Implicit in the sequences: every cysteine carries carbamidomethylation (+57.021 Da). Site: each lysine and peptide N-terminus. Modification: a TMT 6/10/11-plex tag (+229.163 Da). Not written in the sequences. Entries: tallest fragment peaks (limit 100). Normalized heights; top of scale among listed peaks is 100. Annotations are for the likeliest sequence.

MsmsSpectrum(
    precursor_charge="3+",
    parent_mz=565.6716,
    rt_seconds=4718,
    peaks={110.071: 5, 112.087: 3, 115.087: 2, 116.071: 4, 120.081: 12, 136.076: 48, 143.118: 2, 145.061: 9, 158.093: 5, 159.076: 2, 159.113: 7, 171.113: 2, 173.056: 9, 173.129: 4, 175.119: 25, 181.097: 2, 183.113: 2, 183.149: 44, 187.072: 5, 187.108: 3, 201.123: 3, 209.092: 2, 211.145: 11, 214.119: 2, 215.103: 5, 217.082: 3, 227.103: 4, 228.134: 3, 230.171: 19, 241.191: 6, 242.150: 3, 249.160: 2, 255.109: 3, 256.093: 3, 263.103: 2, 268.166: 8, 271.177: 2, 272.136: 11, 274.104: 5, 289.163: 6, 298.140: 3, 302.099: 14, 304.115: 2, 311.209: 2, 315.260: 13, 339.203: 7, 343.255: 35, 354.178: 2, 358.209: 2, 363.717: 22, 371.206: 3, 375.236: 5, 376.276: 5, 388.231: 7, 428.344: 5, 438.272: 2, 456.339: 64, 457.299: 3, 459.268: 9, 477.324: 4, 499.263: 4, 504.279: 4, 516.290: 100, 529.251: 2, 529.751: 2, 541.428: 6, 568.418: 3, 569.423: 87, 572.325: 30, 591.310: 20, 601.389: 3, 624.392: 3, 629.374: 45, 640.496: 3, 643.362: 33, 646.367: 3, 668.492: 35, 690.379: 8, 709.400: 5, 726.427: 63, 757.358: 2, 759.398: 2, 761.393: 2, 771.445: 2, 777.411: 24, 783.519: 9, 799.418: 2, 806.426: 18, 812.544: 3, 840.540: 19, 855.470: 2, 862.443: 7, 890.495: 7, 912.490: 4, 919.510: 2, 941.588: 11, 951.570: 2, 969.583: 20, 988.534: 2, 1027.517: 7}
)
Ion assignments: immonium R-NH3 (112.087) | int(LG-CO) (143.118) | int(N(deam)G-CO) (145.061) | y1-NH3 (158.093) | int(GE-CO) (159.076) | int(LG) (171.113) | int(N(deam)G) (173.056) | y1 (175.119) | int(PL-CO) (183.149) | int(GE) (187.072) | int(VN(deam)-CO) (187.108) | int(EP-H2O) (209.092) | int(PL) (211.145) | int(VN) (214.119) | int(VN(deam)) (215.103) | int(EP) (227.103) | int(GAV) (228.134) | tag ion (230.171) | int(LGA) (242.150) | int(PLG) (268.166) | y2-NH3 (272.136) | y2 (289.163) | int(N(deam)GE) (302.099) | a1 (315.260) | int(PLGA) (339.203) | b1 (343.255) | y7²⁺ (363.717) | y3-NH3 (371.206) | y3 (388.231) | a2 (428.344) | int(PLGAV) (438.272) | b2 (456.339) | y4 (459.268) | y5-NH3 (499.263) | y5 (516.290) | a3 (541.428) | b3 (569.423) | y6 (629.374) | a4 (640.496) | b4 (668.492) | y7-NH3 (709.400) | y7 (726.427) | b5 (783.519) | a6 (812.544) | b6 (840.540) | y8 (855.470) | y9 (912.490) | a7 (941.588) | b7-H2O (951.570) | b7 (969.583) | y10 (1027.517)
Suggested sequence: IILVN(deam)GEPLGAVNR
Confidence: 99%
Mods: deamidation on N5; Precursor mass error: +0.0 ppm; Matched intensity: 71%; Cleavages seen: 13 of 13; Order taken from the database: none

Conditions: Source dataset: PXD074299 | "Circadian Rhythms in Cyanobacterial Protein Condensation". Species sampled: Synechococcus elongatus PCC 7942 = FACHB-805. Experimental condition: strain: PCC 7942; time: dawn; extract: insoluble pellet fraction. The sample was digested using trypsin. The instrument in this experiment was Orbitrap Fusion Lumos; ions were fragmented by HCD.